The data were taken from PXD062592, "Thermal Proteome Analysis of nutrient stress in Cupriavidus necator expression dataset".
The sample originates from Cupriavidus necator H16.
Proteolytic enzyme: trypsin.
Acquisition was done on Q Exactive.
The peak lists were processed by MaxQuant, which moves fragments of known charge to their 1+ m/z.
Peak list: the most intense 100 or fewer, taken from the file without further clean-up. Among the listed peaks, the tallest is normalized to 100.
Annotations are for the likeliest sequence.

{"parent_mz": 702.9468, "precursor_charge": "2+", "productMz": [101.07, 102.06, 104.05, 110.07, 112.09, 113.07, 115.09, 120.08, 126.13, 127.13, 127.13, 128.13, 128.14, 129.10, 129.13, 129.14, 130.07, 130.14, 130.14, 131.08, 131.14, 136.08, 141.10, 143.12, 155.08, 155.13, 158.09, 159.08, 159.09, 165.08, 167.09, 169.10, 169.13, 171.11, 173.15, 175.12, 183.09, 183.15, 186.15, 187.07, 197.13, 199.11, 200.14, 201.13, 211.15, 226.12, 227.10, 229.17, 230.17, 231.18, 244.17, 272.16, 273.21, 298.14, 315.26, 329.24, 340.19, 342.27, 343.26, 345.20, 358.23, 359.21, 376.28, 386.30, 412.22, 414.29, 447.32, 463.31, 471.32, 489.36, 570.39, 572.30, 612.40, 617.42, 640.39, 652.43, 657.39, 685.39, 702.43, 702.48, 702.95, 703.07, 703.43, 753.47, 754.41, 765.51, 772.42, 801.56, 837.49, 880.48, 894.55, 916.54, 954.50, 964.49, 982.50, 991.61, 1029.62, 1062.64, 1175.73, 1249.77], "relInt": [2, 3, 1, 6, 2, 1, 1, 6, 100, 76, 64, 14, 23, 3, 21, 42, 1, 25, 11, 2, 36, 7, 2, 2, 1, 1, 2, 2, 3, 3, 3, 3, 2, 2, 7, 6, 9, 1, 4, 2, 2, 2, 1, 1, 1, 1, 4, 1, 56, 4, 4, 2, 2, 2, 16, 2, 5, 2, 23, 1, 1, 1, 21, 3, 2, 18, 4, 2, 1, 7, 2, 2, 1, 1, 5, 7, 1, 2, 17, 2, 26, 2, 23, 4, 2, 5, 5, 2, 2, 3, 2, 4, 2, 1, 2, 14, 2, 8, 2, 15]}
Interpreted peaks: 126.13 (reporter) | 127.13 (reporter) | 127.13 (reporter) | 230.17 (cleaved tag) | 129.14 (reporter) | 131.14 (reporter) | 702.95 (prec++) | 130.14 (reporter) | 343.26 (b1+) | 128.14 (reporter) | 129.13 (reporter) | 376.28 (y1+) | 414.29 (b2+) | 315.26 (a1+) | 128.13 (reporter) | 991.61 (y6+) | 130.14 (reporter) | 1062.64 (y7+) | 489.36 (y2+) | 136.08 (immonium Y) | 652.43 (y3+) | 765.51 (y4+) | 340.19 (internal-PEL) | 640.39 (b4+) | 753.47 (b5+) | 231.18 (cleaved tag M+1) | 916.54 (b6+) | 386.30 (a2+) | 102.06 (immonium E) | 894.55 (y5+) | 298.14 (internal-APE) | 1029.62 (b7+) | 612.40 (a4+)
Possible peptides:
- [+229.1629]-IAPELYLK[+229.1629] (firm, 99%)
Modifications: a TMT 6/10/11-plex tag on the N-terminus and a TMT 6/10/11-plex tag on K8
Calculated mass: 1403.8794 Da
Mass error: -0.2 ppm
Bond coverage: 7 of 7
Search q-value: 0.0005
Protein's organism: Cupriavidus necator
Observed mass: 1403.879 Da